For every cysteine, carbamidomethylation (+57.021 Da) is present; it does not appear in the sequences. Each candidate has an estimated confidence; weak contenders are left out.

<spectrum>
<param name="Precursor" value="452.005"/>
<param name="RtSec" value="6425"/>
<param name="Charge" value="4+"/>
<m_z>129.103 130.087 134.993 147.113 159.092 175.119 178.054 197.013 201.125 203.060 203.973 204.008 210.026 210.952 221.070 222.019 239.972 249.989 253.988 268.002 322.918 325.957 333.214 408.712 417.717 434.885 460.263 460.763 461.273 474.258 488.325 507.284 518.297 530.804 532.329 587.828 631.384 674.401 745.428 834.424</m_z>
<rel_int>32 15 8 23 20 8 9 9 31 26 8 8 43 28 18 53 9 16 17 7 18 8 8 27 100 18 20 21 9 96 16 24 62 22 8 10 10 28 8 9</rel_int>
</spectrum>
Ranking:
1) RVNHPTEILNIGQSVK - almost certain
Modifications: none
Formula: C78H133N25O24
Monoisotopic mass: 1803.9955 Da
Share of listed intensity explained: 50%
Bonds covered: 9 of 15
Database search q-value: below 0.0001
Observed mass: 1803.991 Da
Assignments:
129.103: y1-18
130.087: y1-17
147.113: y1
333.214: y3
408.712: b7-18(2+)
417.717: b7(2+)
461.273: y4
474.258: b8(2+)
507.284: b4
518.297: y5
530.804: b9(2+)
587.828: b10(2+)
631.384: y6
745.428: y7
834.424: b7

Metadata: The digestion used trypsin. The instrument was Q Exactive.